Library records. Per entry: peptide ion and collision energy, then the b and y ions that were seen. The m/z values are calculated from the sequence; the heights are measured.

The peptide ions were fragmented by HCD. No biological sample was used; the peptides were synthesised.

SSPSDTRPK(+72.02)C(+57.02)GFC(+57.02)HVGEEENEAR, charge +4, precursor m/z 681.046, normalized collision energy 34
(175.071 14.98) b2
(175.119 14.59) y1
(246.156 18.65) y2
(272.124 4.13) b3
(375.199 1.17) y3
(489.242 6.54) y4
(516.733 1.11) y9^2
(585.263 5.61) y10^2
(618.284 8.36) y5
(623.280 4.43) b11^2
(738.812 7.84) y12^2
(747.327 12.07) y6
(788.343 27.56) y19^3
(845.359 8.11) b14^2
(849.689 6.81) b22^3
(849.704 6.81) y21^3
(876.369 8.05) y7
(933.391 100.00) y8
(1032.459 31.67) y9
(1169.518 7.29) y10
(1182.011 3.03) y19^2

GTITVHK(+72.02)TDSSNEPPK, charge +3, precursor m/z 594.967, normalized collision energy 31
(147.113 93.51) y1
(159.076 45.83) b2
(171.113 2.63) y3^2
(244.166 35.57) y2
(272.160 15.48) b3
(341.218 100.00) y3
(373.208 3.98) b4
(437.201 1.28) y8^2
(513.267 10.19) b9^2
(584.304 3.03) y5
(656.312 55.47) y11^2
(657.320 8.23) b12^2
(671.336 15.42) y6
(705.847 16.54) y12^2
(756.370 49.37) y13^2
(758.368 16.03) y7
(809.452 0.54) b7
(812.912 41.31) y14^2
(873.395 20.79) y8
(910.499 0.69) b8
(974.443 28.47) y9
(1025.526 1.05) b9
(1174.559 14.70) y10
(1311.618 1.02) y11

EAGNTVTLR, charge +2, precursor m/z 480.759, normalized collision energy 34
(175.119 100.00) y1
(201.087 9.74) b2
(288.203 30.69) y2
(295.187 3.49) y5^2
(389.251 49.56) y3
(488.319 3.84) y4
(589.367 97.56) y5

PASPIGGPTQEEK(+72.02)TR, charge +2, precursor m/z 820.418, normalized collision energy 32
(169.097 38.89) b2
(175.119 20.10) y1
(256.129 49.78) b3
(276.167 8.16) y2
(353.182 15.06) b4
(466.266 14.39) b5
(476.283 1.96) y3
(482.241 4.06) y7^2
(523.287 4.18) b6
(530.767 2.88) y8^2
(559.278 5.78) y9^2
(580.309 6.71) b7
(587.789 12.45) y10^2
(605.325 4.33) y4
(644.331 7.66) y11^2
(692.857 76.22) y12^2
(734.368 13.62) y5
(736.373 18.52) y13^2
(862.427 6.51) y6
(963.474 2.98) y7
(1060.527 45.48) y8
(1117.548 18.75) y9
(1174.570 100.00) y10
(1287.654 8.80) y11
(1384.707 30.47) y12
(1471.739 5.80) y13
(1542.776 5.86) y14

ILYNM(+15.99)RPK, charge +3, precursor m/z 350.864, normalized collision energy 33
(147.113 11.25) y1
(227.175 9.75) b2
(244.166 28.59) y2
(331.176 19.58) y5^2
(400.267 30.08) y3
(412.708 25.32) y6^2
(469.250 41.80) y7^2
(547.302 47.31) y4
(661.345 100.00) y5
(824.408 34.59) y6

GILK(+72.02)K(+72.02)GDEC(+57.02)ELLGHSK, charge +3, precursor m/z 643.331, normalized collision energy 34
(147.113 25.59) y1
(171.113 67.92) b2
(234.145 37.33) y2
(271.158 4.26) y5^2
(284.197 19.08) b3
(371.204 27.95) y3
(371.229 15.71) b6^2
(428.225 100.00) y4
(484.313 15.11) b4
(541.309 77.34) y5
(654.393 49.83) y6
(684.429 10.95) b5
(722.840 8.34) y12^2
(783.436 35.01) y7
(822.898 5.15) y13^2
(856.477 3.52) b7
(985.520 5.78) b8
(1072.509 6.74) y9
(1244.558 12.95) y11
(1274.593 4.74) b10

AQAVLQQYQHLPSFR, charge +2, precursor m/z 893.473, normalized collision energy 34
(136.074 12.76) imm(Y)
(175.119 53.71) y1
(200.103 51.95) b2
(271.140 82.71) b3
(322.187 5.76) y2
(370.208 24.58) b4
(409.219 3.66) y3
(483.293 8.00) b5
(506.272 100.00) y4
(611.351 2.55) b6
(619.356 24.17) y5
(652.331 2.87) y10^2
(708.873 6.48) y11^2
(739.410 3.05) b7
(756.415 25.54) y6
(758.407 5.77) y12^2
(793.926 2.95) y13^2
(884.474 36.18) y7
(902.473 3.79) b8
(1030.532 4.06) b9
(1047.537 32.76) y8
(1167.591 9.06) b10
(1175.596 33.69) y9
(1280.675 7.07) b11
(1303.654 38.87) y10
(1416.738 36.65) y11
(1515.807 6.34) y12
(1586.844 7.84) y13

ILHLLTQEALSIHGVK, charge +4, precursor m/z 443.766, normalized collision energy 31
(147.113 53.42) y1
(220.634 6.60) y4^2
(227.175 14.79) b2
(246.181 4.62) y2
(275.504 4.73) y8^3
(277.176 11.58) y5^2
(295.705 1.94) b5^2
(303.203 40.01) y3
(320.692 36.30) y6^2
(346.229 17.99) b6^2
(361.205 3.87) y10^3
(364.234 68.41) b3
(377.235 33.28) y7^2
(410.258 3.16) b7^2
(412.753 29.13) y8^2
(440.262 51.76) y4
(474.779 2.71) b8^2
(477.274 14.09) y9^2
(477.318 61.43) b4
(510.298 1.20) b9^2
(515.963 0.74) y14^3
(541.304 3.89) y10^2
(553.346 30.27) y5
(590.402 34.86) b5
(591.828 2.52) y11^2
(640.378 100.00) y6
(648.370 1.75) y12^2
(691.450 11.76) b6
(704.912 0.24) y13^2
(753.462 30.22) y7
(819.509 10.14) b7
(824.499 19.36) y8
(948.551 0.83) b8
(953.541 10.10) y9
(1019.588 0.73) b9

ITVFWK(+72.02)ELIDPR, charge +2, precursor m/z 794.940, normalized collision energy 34
(175.119 19.67) y1
(215.139 8.00) b2
(272.172 100.00) y2
(314.207 3.68) b3
(387.199 4.24) y3
(613.367 3.65) y5
(742.409 8.21) y6
(942.525 10.03) y7
(1128.605 12.15) y8
(1275.673 10.41) y9
(1374.742 1.93) y10

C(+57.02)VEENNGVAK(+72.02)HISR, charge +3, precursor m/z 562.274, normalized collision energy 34
(175.119 15.12) y1
(256.651 5.35) y4^2
(262.151 24.89) y2
(356.709 4.94) y5^2
(375.235 19.85) y3
(392.227 10.63) y6^2
(441.761 3.34) y7^2
(470.272 6.81) y8^2
(512.294 51.61) y4
(527.294 4.99) y9^2
(584.315 8.83) y10^2
(648.836 3.12) y11^2
(712.410 34.11) y5
(713.358 7.26) y12^2
(762.892 1.56) y13^2
(783.447 100.00) y6
(882.516 16.58) y7
(939.537 27.08) y8
(1053.580 10.63) y9
(1167.623 6.95) y10
(1296.666 1.09) y11

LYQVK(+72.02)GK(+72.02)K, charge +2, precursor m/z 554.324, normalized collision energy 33
(147.113 13.83) y1
(277.155 26.49) b2
(302.687 5.68) y4^2
(347.229 12.77) y2
(352.221 2.53) y5^2
(404.250 69.43) y3
(405.213 24.61) b3
(416.250 5.27) y6^2
(497.782 9.06) y7^2
(504.282 3.85) b4
(604.366 83.74) y4
(703.435 84.77) y5
(761.419 0.64) b6
(831.493 100.00) y6
(961.535 0.59) b7
(994.557 39.55) y7

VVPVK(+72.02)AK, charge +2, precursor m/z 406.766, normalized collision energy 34
(147.113 10.63) y1
(199.144 20.08) b2
(218.150 14.75) y2
(296.197 1.97) b3
(307.697 67.58) y5^2
(418.266 100.00) y3
(517.334 59.91) y4
(614.387 86.08) y5
(713.456 1.39) y6

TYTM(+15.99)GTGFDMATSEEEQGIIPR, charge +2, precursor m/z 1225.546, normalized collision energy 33
(175.119 66.16) y1
(272.172 100.00) y2
(366.166 19.07) b3
(385.256 34.79) y3
(555.361 15.60) y5
(683.420 26.44) y6
(812.462 30.22) y7
(941.505 24.02) y8
(1157.580 32.98) y10
(1258.627 71.00) y11
(1329.664 40.92) y12
(1460.705 50.44) y13
(1575.732 30.79) y14
(1779.822 29.81) y16

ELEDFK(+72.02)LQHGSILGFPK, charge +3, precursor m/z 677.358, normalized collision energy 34
(147.113 12.65) y1
(243.134 14.72) b2
(244.166 100.00) y2
(391.234 7.80) y3
(448.255 16.20) y4
(478.272 19.06) y9^2
(542.301 2.05) y10^2
(561.340 10.55) y5
(598.843 14.60) y11^2
(674.424 4.19) y6
(698.901 26.37) y12^2
(761.456 5.24) y7
(772.435 18.43) y13^2
(818.477 29.17) y8
(829.949 19.13) y14^2
(894.470 14.32) y15^2
(942.481 1.17) b16^2
(951.012 0.86) y16^2
(955.536 32.57) y9
(1083.595 12.22) y10
(1196.679 14.07) y11
(1396.795 1.66) y12